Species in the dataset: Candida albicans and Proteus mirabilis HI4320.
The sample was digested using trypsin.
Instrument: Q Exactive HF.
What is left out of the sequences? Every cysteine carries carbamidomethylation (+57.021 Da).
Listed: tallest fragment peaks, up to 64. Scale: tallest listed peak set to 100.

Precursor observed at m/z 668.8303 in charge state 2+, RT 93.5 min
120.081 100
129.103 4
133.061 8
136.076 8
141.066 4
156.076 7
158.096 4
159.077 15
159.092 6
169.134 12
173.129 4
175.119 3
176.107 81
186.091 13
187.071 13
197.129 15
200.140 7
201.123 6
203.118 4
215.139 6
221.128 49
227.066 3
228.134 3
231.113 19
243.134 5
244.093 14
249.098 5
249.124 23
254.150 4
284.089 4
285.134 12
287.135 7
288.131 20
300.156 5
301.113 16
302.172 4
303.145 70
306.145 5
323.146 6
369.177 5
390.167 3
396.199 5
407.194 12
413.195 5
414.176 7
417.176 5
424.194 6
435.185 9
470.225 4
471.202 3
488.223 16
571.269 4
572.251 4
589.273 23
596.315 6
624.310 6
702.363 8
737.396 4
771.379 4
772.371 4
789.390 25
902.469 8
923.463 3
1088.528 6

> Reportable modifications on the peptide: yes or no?
Nope.

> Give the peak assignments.
120.08 is immonium F | 141.07 is int. TG-H2O | 159.08 is int. TG | 173.13 is int. IS-CO | 187.07 is int. GE | 197.13 is int. LT-H2O | 201.12 is int. IS | 215.14 is int. LT | 221.13 is a2 | 231.11 is b2-H2O | 243.13 is int. EI | 249.12 is b2 | 285.13 is y2-H2O | 287.14 is int. TGQ | 288.13 is b3-H2O | 300.16 is int. GEI | 302.17 is int. SLT | 303.15 is y2 | 306.15 is b3 | 323.15 is int. GQH | 407.19 is a4 | 413.20 is y3-H2O | 414.18 is y3-NH3 | 417.18 is b4-H2O | 424.19 is int. TGQH | 435.19 is b4 | 471.20 is y4-NH3 | 488.22 is y4 | 571.27 is y5-H2O | 572.25 is y5-NH3 | 589.27 is y5 | 702.36 is y6 | 771.38 is y7-H2O | 772.37 is y7-NH3 | 789.39 is y7 | 902.47 is y8 | 1088.53 is y10

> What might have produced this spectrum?
FTGEISLTGQHF, probability 99%

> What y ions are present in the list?
y2, y4, y5, y6, y7, y8 and y10.

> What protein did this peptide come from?
Elongation factor Ts (tsf, B4F2D2, Proteus mirabilis), residues 225 to 236.